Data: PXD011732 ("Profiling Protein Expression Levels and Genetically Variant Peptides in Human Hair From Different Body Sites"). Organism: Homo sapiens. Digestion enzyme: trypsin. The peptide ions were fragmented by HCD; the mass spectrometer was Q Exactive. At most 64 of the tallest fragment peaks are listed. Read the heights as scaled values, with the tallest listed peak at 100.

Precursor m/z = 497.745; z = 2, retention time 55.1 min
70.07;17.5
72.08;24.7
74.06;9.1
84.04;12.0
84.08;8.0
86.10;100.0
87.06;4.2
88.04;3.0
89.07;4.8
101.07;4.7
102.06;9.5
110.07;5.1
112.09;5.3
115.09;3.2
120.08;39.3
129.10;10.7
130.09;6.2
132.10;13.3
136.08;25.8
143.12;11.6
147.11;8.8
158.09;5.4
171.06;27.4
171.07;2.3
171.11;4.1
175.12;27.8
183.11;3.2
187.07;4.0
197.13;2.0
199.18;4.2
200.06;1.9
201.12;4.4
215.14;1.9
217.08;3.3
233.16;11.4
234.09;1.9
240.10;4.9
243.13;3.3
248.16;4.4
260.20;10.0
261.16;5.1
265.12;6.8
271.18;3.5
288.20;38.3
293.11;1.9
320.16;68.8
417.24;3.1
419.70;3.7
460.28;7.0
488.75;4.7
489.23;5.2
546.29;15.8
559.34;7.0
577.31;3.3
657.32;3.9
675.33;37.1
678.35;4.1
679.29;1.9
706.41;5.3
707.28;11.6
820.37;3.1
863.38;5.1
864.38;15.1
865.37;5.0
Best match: (+43.01)-LYEEEIR (more likely than not, 65%); or none of these (less likely, 35%)
Precursor neutral mass: 993.475 Da
Fragment assignments: 84.04 is immonium E-H2O, 86.10 is immonium L/I, 102.06 is immonium E, 112.09 is immonium R-NH3, 129.10 is a1, 136.08 is immonium Y, 158.09 is y1-NH3, 175.12 is y1, 215.14 is internal EI-CO, 243.13 is internal EI, 265.12 is internal YE-CO, 271.18 is y2-NH3, 288.20 is y2, 293.11 is internal YE, 320.16 is b2, 417.24 is y3, 419.70 is y6^2, 489.23 is p-NH3^2, 546.29 is y4, 657.32 is y5-H2O, 675.33 is y5, 679.29 is a5, 707.28 is b5, 820.37 is b6